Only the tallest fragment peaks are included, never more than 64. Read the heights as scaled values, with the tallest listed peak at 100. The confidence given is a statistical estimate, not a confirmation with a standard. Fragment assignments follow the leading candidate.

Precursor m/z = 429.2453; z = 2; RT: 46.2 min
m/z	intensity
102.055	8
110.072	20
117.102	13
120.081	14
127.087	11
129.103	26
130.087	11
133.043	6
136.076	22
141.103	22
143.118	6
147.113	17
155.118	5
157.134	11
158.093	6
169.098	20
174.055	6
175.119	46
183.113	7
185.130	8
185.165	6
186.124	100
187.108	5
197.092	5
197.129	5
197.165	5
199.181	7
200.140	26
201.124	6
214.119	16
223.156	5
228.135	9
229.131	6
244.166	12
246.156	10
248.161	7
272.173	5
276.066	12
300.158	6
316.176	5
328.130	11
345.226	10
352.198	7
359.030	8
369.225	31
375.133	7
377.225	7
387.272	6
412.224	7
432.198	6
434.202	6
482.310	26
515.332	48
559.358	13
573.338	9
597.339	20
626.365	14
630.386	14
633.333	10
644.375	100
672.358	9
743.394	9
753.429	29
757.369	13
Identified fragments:
ion	m/z
imm E	102.055
y1-17	158.093
y1	175.119
a2	186.124
b2-17	197.092
b2	214.119
y2-17	229.131
y2	246.156
int EGL	300.158
y3	345.226
y5	515.332
y6-18	626.365
y6	644.375
Sequences that fit:
* NVEGLVAR - 0.99
Modified residues: none
Theoretical neutral mass: 856.4767 Da
Error: -0.7 ppm
Share of listed intensity explained: 39%
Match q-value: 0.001
Measured neutral mass: 856.476 Da
Residues whose order the peaks leave open: N1-V2, G4-L5

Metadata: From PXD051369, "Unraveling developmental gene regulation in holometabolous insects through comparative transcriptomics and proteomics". Sampled organism(s): Bombyx mori. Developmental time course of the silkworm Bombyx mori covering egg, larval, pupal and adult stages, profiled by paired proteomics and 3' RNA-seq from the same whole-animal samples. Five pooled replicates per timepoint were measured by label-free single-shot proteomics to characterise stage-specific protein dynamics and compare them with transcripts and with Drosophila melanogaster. Conditions of this sample: material: whole animal; time: pupa, day 3 post-pupation; stage: pupa. The digestion used trypsin. MS/MS on Orbitrap Exploris 480, fragmentation by HCD.